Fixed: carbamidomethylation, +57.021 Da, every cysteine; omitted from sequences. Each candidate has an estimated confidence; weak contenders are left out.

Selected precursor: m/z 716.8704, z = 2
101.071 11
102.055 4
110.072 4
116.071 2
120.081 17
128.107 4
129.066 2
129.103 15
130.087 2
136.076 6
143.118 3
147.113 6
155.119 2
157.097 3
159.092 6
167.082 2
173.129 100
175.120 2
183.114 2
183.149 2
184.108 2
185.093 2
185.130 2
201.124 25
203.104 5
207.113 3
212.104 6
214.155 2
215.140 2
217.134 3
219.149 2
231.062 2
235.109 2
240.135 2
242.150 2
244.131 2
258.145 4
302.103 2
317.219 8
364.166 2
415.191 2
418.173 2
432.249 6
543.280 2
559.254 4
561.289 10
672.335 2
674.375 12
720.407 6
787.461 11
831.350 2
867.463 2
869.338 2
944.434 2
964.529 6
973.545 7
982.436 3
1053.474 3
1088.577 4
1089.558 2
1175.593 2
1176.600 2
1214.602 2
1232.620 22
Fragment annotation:
102.055,imm. E
129.103,y1-H2O+
130.087,y1-NH3+
147.113,y1+
157.097,internal VG
159.092,imm. W
173.129,a2+
183.114,b2-H2O+
201.124,b2+
240.135,b3-H2O+
244.131,internal VGS
258.145,b3+
317.219,y3+
432.249,y4+
543.280,y5-H2O+
561.289,y5+
674.375,y6+
787.461,y7+
973.545,y8+
1088.577,y9+
1175.593,y10+
1176.600,y10+ M+1
1214.602,y11-H2O+
1232.620,y11+
Potential peptides:
  TVGSDWLIEDGLK, very high
PTMs: none
Elemental formula: C64H101N15O22
Calculated mass: 1431.7246 Da
Mass error: +1.2 ppm
Intensity explained: 67%
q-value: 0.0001
Source protein: Efflux transporter, RND family, MFP subunit (PSPTO_4303, Q87X85)
Protein positions: 327-339
Order taken from the database: T1-V2, G11-L12

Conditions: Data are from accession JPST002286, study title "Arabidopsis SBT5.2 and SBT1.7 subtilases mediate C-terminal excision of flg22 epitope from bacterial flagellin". The proteins had been digested by trypsin. Note that the data were acquired on Q Exactive with HCD fragmentation.